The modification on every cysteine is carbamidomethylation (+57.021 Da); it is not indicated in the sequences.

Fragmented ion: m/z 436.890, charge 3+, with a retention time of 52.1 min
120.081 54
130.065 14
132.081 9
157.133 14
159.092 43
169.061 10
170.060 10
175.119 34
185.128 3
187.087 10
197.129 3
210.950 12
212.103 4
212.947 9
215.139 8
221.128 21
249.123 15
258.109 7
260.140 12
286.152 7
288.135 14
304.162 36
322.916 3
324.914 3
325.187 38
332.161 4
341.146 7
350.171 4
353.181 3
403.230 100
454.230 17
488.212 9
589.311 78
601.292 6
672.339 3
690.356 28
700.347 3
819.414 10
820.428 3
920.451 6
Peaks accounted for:
| m/z | ion |
|---|---|
| 175.119 | y1 |
| 304.162 | y2 |
| 403.230 | y3 |
| 589.311 | y4 |
| 690.356 | y5 |
| 258.109 | b3 |
| 286.152 | y2-H2O |
| 819.414 | y6-H2O |
| 169.061 | b2-H2O |
| 353.181 | b4-H2O |
| 454.230 | b5-H2O |
| 601.292 | b6-H2O |
| 157.133 | int AI-CO |
| 185.128 | int AI |
| 197.129 | int IT-H2O |
| 215.139 | int IT |
| 221.128 | int TF-CO |
| 249.123 | int TF |
| 260.140 | int TW-CO |
| 288.135 | int TW |
| 332.161 | int TFT-H2O |
| 350.171 | int TFT |
| 120.081 | F immonium |
| 159.092 | W immonium |
Assignment: EGAITFTWVER (high, 99%)
Modifications: none
Formula: C60H89N15O18
Intensity explained: 79%
Cleavages seen: 6 of 10
Source protein: Signal transducer and activator of transcription 1-alpha/beta (STAT1, P42224)
Location: 609-619

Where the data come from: Taxon: Homo sapiens. The peptides result from digestion with trypsin. Which fragmentation method? HCD.